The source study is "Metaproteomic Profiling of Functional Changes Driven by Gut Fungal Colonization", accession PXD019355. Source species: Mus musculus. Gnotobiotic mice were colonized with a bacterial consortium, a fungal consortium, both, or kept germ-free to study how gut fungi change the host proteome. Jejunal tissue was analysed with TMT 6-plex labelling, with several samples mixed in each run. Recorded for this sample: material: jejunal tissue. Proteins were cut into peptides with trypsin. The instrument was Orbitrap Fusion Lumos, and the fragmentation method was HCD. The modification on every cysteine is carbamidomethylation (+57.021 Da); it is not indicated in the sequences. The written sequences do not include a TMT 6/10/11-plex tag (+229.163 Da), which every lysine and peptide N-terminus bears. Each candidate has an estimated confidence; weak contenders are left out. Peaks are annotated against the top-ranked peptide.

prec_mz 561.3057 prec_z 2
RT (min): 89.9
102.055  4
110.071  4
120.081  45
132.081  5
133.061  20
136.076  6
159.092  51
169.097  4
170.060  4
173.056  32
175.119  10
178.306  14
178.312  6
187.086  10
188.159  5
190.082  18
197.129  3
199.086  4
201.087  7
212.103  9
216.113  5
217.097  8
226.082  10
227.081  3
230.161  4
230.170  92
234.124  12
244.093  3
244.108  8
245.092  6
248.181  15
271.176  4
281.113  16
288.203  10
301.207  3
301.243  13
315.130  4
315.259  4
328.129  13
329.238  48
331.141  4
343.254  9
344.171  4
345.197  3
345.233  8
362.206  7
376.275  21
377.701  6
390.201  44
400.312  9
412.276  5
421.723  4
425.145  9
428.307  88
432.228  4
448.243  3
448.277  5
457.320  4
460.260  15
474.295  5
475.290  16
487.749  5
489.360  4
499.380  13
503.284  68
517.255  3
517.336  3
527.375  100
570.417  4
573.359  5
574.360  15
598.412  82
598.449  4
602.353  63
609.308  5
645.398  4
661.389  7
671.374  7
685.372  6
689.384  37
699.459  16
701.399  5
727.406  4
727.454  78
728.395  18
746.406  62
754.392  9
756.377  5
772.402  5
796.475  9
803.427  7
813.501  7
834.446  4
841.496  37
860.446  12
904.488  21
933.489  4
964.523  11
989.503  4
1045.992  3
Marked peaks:
mz,ion
281.113,y2
329.238,b1
428.307,b2
527.375,b3
598.412,b4
727.454,b5
841.496,b6
301.243,a1
400.312,a2
499.380,a3
570.417,a4
699.459,a5
813.501,a6
315.130,AEN internal
102.055,imm(E)
120.081,imm(F)
230.170,intact tag
Matches:
  VVVAENFD (prob. 95%)
Modified residues: only the fixed ones
Precursor error: +0.1 ppm
Backbone bonds with an ion: 6 of 7
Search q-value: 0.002
Species: Mus musculus
Measured neutral mass: 1120.597 Da
Order not shown by the fragments: F7-D8